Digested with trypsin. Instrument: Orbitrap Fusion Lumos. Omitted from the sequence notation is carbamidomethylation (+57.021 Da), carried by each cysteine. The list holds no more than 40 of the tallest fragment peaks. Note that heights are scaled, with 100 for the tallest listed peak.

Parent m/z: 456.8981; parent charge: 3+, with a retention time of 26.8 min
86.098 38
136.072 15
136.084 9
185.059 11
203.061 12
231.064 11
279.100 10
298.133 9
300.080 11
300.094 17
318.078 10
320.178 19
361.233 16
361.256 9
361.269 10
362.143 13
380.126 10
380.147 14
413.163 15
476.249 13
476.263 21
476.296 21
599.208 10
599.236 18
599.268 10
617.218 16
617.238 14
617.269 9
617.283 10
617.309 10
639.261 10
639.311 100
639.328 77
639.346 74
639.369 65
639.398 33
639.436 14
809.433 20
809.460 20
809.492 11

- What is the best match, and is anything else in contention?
  DDSIEGIYDTLK (0.99)

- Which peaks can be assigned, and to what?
  y(3) (361.256), y(4) (476.263), y(5) (639.328), y(5)++ (320.178), y(7) (809.433), b(2) (231.064), b(6) (617.238), b(3)-H2O (300.080), b(4)-H2O (413.163), b(6)-H2O (599.236), a(2) (203.061), int. YDT (380.147), immonium L/I (86.098), immonium Y (136.072)

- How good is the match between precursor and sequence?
  m/z (calc) = 456.8892; error = +19.6 ppm.